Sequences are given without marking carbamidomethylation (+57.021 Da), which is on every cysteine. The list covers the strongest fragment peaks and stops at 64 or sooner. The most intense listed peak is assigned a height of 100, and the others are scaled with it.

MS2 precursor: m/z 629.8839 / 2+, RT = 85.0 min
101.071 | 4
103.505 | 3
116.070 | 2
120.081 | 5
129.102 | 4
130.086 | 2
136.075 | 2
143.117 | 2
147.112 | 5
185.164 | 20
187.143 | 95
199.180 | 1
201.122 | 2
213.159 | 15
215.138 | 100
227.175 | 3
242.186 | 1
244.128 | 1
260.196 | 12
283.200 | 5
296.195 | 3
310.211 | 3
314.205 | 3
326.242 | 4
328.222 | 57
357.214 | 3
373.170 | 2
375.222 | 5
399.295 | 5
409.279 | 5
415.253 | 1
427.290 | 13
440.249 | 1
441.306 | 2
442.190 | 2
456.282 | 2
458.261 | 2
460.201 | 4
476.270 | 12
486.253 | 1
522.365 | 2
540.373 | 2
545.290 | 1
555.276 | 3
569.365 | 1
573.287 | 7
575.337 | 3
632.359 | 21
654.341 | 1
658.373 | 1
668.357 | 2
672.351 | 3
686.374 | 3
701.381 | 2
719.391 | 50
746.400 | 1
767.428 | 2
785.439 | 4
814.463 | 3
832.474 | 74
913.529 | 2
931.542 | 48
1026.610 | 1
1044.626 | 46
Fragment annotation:
147.112 → y1
260.196 → y2
375.222 → y3
476.270 → y4
575.337 → y5
632.359 → y6
719.391 → y7
832.474 → y8
931.542 → y9
1044.626 → y10
215.138 → b2
328.222 → b3
427.290 → b4
540.373 → b5
129.102 → y1-18
130.086 → y1-17
242.186 → y2-18
357.214 → y3-18
458.261 → y4-18
701.381 → y7-18
814.463 → y8-18
913.529 → y9-18
1026.610 → y10-18
310.211 → b3-18
409.279 → b4-18
522.365 → b5-18
187.143 → a2
399.295 → a4
185.164 → int. LV-28
199.180 → int. LL-28
201.122 → int. LS
213.159 → int. LV
227.175 → int. LL
244.128 → int. SGV
326.242 → int. LLV
373.170 → int. GVTD
Match: TLLVLSGVTDLK
Certainty: 0.99
Lower-ranked matches: nothing close
Calculated mass: 1257.7544 Da | Precursor mass error: -0.9 ppm | Bond coverage: 10 of 11 | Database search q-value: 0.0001 | Measured neutral mass: 1257.753 Da

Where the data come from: The sample was prepared from Marchantia polymorpha. Digestion of the proteins employed trypsin. Mass spectrometer Q Exactive Plus, fragmentation HCD.